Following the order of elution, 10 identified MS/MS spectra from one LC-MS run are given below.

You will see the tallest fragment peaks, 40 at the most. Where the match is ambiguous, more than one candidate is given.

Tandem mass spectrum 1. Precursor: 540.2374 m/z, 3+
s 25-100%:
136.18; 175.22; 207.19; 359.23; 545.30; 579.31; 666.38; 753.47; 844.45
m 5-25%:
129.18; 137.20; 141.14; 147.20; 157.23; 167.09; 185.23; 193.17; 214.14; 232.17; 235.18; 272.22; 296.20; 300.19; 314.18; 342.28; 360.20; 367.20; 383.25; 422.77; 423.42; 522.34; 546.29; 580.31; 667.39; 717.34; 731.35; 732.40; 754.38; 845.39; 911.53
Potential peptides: {"SSGYPSESASSGYPSR": 0.99}
Monoisotopic mass: 1617.6907 Da | Precursor error: -0.2 ppm | Bonds covered: 7 of 15 | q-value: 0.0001 | Protein match: Collagen alpha-1(IV) chain isoform X1 (LOC725926, A0A7M7G9D4) | Residues whose order the peaks leave open: S1-G3, Y4-E7, S8-A9, S11-G12, P14-S15
Peak assignments:
| m/z | ion |
|---|---|
| 136.18 | immonium Y |
| 147.20 | a2 |
| 175.22 | y1 |
| 214.14 | b3-H2O |
| 232.17 | b3 |
| 342.28 | y3-NH3 |
| 359.23 | y3 |
| 360.20 | y3 13C |
| 367.20 | a4 |
| 522.34 | y4 |
| 579.31 | y5 or b6 |
| 666.38 | y6 |
| 667.39 | y6 13C |
| 753.47 | y7 |
| 754.38 | y7 13C |
| 911.53 | y9 |

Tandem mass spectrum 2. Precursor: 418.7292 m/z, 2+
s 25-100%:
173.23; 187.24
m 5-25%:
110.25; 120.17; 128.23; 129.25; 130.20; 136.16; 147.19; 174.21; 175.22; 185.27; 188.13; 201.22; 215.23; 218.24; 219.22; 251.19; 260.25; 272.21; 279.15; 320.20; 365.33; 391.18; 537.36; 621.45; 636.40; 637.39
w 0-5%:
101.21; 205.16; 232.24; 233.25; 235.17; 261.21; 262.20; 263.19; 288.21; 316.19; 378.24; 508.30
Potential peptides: {"SIVGDFAK": 0.98}
Monoisotopic mass: 835.4440 Da | Precursor error: -0.1 ppm | Bonds covered: 5 of 7 | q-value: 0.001 | Protein match: sphinganine-1-phosphate aldolase (551593, A0A7M7GS11) | Residues whose order the peaks leave open: S1-I2, G4-D5
Peak assignments:
| m/z | ion |
|---|---|
| 120.17 | immonium F |
| 129.25 | y1-H2O |
| 147.19 | y1 |
| 173.23 | a2 |
| 201.22 | b2 |
| 218.24 | y2 |
| 272.21 | a3 |
| 365.33 | y3 |
| 537.36 | y5 |
| 636.40 | y6 |

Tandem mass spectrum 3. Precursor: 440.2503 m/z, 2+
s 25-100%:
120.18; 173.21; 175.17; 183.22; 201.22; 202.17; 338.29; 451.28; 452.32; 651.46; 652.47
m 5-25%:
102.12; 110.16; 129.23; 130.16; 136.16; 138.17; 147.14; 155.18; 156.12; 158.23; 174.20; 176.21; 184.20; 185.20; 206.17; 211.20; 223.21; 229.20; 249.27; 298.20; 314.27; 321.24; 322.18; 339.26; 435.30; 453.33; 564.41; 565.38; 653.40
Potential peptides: {"EVSLLYR": 0.99}
Monoisotopic mass: 878.4862 Da | Precursor error: -0.1 ppm | Bonds covered: 5 of 6 | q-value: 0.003 | Protein match: Hexamerin 110 (Hex110, A0A7M6UMR7) | Residues whose order the peaks leave open: E1-V2
Peak assignments:
| m/z | ion |
|---|---|
| 102.12 | a1 |
| 136.16 | immonium Y |
| 158.23 | y1-NH3 |
| 175.17 | y1 |
| 201.22 | a2 |
| 211.20 | b2-H2O |
| 229.20 | b2 |
| 298.20 | b3-H2O |
| 321.24 | y2-NH3 |
| 338.29 | y2 |
| 451.28 | y3 |
| 564.41 | y4 |
| 651.46 | y5 |

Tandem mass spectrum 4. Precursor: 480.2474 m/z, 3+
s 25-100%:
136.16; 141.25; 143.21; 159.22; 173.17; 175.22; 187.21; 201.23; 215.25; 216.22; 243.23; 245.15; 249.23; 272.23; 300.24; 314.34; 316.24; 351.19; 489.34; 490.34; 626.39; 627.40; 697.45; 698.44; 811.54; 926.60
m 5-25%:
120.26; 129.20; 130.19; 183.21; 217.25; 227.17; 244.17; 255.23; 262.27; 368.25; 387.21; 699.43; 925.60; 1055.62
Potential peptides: {"IEAAEDIAHNLSR": 0.99}
Monoisotopic mass: 1437.7212 Da | Precursor error: -0.6 ppm | Bonds covered: 8 of 12 | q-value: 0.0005 | Protein match: Prohibitin (408412, A0A7M7GMA7) | Residues whose order the peaks leave open: I1-E2, A4-E5, D6-I7, N10-L11
Peak assignments:
| m/z | ion |
|---|---|
| 175.22 | y1 |
| 215.25 | a2 |
| 243.23 | b2 |
| 262.27 | y2 |
| 314.34 | b3 |
| 368.25 | b4-NH3 |
| 489.34 | y4 |
| 626.39 | y5 |
| 697.45 | y6 |
| 925.60 | y8 |

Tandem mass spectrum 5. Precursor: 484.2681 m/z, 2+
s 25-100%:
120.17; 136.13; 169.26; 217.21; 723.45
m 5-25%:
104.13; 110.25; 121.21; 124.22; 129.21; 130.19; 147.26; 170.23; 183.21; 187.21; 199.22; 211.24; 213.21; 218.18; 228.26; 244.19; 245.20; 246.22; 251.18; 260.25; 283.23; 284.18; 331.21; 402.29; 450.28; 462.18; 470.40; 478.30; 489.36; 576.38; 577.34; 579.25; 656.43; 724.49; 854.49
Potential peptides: {"LMFSSGVVK": 0.99}
Monoisotopic mass: 966.5208 Da | Precursor error: +0.8 ppm | Bonds covered: 7 of 8 | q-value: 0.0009 | Protein match: Lipase maturation factor (724741, A0A7M7G7I7) | Residues whose order the peaks leave open: G6-V7
Peak assignments:
| m/z | ion |
|---|---|
| 104.13 | immonium M |
| 120.17 | immonium F |
| 129.21 | y1-H2O |
| 147.26 | y1 |
| 217.21 | a2 |
| 228.26 | y2-H2O |
| 245.20 | b2 |
| 246.22 | y2 |
| 402.29 | y4 |
| 489.36 | y5 |
| 576.38 | y6 |
| 577.34 | y6 13C |
| 723.45 | y7 |
| 724.49 | y7 13C |
| 854.49 | y8 |

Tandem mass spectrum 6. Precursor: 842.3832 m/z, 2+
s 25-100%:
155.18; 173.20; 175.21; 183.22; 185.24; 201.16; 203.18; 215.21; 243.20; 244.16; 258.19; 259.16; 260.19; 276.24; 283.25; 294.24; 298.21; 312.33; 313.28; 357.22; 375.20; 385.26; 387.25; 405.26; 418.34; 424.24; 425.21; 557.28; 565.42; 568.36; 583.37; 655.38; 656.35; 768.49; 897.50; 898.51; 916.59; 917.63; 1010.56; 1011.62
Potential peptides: {"EADSGDVIEISYEEK": 0.99}
Monoisotopic mass: 1682.7523 Da | Precursor error: -0.3 ppm | Bonds covered: 8 of 14 | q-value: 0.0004 | Protein match: H/ACA snoRNP protein NHP2 (LOC552781, A0A7M7R8U9) | Residues whose order the peaks leave open: E1-A2, D3-V7, E14-K15
Peak assignments:
| m/z | ion |
|---|---|
| 173.20 | a2 |
| 183.22 | b2-H2O |
| 201.16 | b2 |
| 276.24 | y2 |
| 298.21 | b3-H2O |
| 385.26 | b4-H2O |
| 405.26 | y3 |
| 557.28 | b6-H2O |
| 568.36 | y4 |
| 655.38 | y5 |
| 768.49 | y6 |
| 897.50 | y7 |
| 916.59 | b9 |
| 1010.56 | y8 |

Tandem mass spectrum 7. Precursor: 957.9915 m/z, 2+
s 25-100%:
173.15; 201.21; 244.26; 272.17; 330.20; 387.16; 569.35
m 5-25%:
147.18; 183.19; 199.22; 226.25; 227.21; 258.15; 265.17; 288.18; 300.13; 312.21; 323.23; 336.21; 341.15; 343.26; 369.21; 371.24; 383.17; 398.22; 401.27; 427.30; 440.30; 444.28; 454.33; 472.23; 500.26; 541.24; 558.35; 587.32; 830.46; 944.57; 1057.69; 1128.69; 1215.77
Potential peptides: {"SLEAADLSAINSGQNTVPK": 0.99}
Monoisotopic mass: 1913.9694 Da | Precursor error: -0.5 ppm | Bonds covered: 14 of 18 | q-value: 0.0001 | Protein match: Vesicle-fusing ATPase (725680, A0A7M7H034) | Residues whose order the peaks leave open: S1-L2, S12-Q14, N15-T16
Peak assignments:
| m/z | ion |
|---|---|
| 147.18 | y1 |
| 173.15 | a2 |
| 183.19 | b2-H2O |
| 201.21 | b2 |
| 226.25 | y2-H2O |
| 244.26 | y2 |
| 312.21 | b3-H2O |
| 330.20 | b3 |
| 343.26 | y3 |
| 383.17 | b4-H2O |
| 401.27 | b4 |
| 427.30 | y4-NH3 |
| 444.28 | y4 or a5 |
| 454.33 | b5-H2O |
| 472.23 | b5 |
| 558.35 | y5 |
| 569.35 | b6-H2O |
| 587.32 | b6 |
| 830.46 | y8 |
| 944.57 | y9 |
| 1057.69 | y10 |
| 1128.69 | y11 |
| 1215.77 | y12 |

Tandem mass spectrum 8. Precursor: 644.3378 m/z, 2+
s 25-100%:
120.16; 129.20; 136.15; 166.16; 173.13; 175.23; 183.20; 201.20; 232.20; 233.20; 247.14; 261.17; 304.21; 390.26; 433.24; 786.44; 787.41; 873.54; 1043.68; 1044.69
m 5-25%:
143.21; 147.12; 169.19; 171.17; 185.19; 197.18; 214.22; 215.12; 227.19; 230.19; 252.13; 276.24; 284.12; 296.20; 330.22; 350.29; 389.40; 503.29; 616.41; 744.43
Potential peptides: {"LFQLPNEVDGR": 0.98}
Monoisotopic mass: 1286.6619 Da | Precursor error: -0.7 ppm | Bonds covered: 5 of 10 | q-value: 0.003 | Protein match: Uncharacterized protein LOC102655284 (LOC102655284, A0A7M7GZY7) | Residues whose order the peaks leave open: L1-F2, P5-D9
Peak assignments:
| m/z | ion |
|---|---|
| 120.16 | immonium F |
| 175.23 | y1 |
| 214.22 | y2-H2O |
| 232.20 | y2 |
| 233.20 | a2 |
| 261.17 | b2 |
| 330.22 | y3-NH3 |
| 389.40 | b3 |
| 786.44 | y7 |

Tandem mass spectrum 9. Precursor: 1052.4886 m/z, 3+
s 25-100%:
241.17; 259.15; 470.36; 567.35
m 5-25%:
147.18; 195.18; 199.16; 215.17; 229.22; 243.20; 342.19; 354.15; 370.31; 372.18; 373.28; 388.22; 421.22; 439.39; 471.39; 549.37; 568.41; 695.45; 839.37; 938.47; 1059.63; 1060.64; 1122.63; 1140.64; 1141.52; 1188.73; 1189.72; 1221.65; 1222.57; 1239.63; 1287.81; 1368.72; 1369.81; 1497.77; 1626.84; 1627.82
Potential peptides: {"[Acetyl]-SELNTDHVDSVEEELEVESNYKPPPEK": 0.99}
Monoisotopic mass: 3154.4466 Da | Precursor error: -0.8 ppm | Bonds covered: 16 of 26 | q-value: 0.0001 | Protein match: Rho GDP-dissociation inhibitor 3 (LOC409741, A0A7M7MP93) | Residues whose order the peaks leave open: S1-E2, N4-H7, D9-V11, L15-E16, S19-Y21, P25-E26
Peak assignments:
| m/z | ion |
|---|---|
| 147.18 | y1 |
| 241.17 | b2-H2O |
| 259.15 | b2 |
| 354.15 | b3-H2O |
| 372.18 | b3 |
| 373.28 | y3 |
| 470.36 | y4 |
| 471.39 | y4 13C |
| 549.37 | y5-H2O |
| 567.35 | y5 |
| 568.41 | y5 13C |
| 695.45 | y6 |
| 839.37 | b7 |
| 938.47 | b8 |
| 1059.63 | y9 |
| 1122.63 | b10-H2O |
| 1140.64 | b10 or b20-H2O++ |
| 1188.73 | y10 |
| 1189.72 | y10 13C |
| 1221.65 | b11-H2O |
| 1239.63 | b11 |
| 1287.81 | y11 |
| 1368.72 | b12 |
| 1369.81 | b12 13C |
| 1497.77 | b13 |
| 1626.84 | b14 |
| 1627.82 | b14 13C |

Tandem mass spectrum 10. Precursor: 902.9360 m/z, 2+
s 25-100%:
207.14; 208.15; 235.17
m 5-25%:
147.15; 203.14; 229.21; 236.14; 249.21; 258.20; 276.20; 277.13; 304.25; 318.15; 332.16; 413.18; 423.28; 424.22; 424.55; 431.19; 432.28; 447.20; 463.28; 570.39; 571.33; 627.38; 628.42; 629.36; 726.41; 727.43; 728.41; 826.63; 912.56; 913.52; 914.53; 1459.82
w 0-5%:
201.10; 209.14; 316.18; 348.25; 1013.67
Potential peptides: {"SFLDSDEVSVVGFFEK": 0.99}
Monoisotopic mass: 1803.8567 Da | Precursor error: +0.4 ppm | Bonds covered: 11 of 15 | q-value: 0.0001 | Protein match: Protein disulfide-isomerase (LOC409911, A0A7M7TFL1) | Residues whose order the peaks leave open: S1-F2, D6-V8, S9-V10
Peak assignments:
| m/z | ion |
|---|---|
| 147.15 | y1 |
| 207.14 | a2 |
| 235.17 | b2 |
| 258.20 | y2-H2O |
| 276.20 | y2 |
| 348.25 | b3 |
| 423.28 | y3 |
| 424.22 | y3 13C |
| 463.28 | b4 |
| 570.39 | y4 |
| 627.38 | y5 |
| 628.42 | y11++ |
| 726.41 | y6 |
| 912.56 | y8 |

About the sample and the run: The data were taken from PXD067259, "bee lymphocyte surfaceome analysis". The sample comes from Apis mellifera. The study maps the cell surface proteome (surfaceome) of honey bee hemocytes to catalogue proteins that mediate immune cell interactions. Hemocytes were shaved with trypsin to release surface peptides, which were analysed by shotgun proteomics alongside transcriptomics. Sample conditions: material: hemocytes; extract: cell-surface tryptic shaving peptides. Peptides were produced with trypsin as the protease. The spectra come from Orbitrap Exploris 240, and fragmentation was by HCD. Expect fragment mass errors of up to 0.5 m/z.